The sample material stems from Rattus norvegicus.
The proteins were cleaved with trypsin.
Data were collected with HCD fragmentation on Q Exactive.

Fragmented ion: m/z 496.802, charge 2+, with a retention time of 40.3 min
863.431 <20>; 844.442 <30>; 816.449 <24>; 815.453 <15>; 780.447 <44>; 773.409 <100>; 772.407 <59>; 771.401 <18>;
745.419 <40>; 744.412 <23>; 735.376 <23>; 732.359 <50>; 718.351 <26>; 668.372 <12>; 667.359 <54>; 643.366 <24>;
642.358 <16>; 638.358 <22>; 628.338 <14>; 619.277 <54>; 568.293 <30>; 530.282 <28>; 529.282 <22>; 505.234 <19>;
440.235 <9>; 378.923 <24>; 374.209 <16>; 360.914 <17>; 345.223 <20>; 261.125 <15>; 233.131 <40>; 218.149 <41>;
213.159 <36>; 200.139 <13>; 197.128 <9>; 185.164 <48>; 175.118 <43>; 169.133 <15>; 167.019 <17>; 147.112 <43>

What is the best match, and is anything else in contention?
VLLVQHQR
Probability correct: 0.99

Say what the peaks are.
y1 175.118, a2 185.164, b2 213.159, y3 440.235, y4 568.293, y5 667.359, y6 780.447

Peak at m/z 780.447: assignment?
mz=780.447; ion=y6; description=the last 6 residues (LVQHQR), charge 1+

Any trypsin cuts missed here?
No missed sites.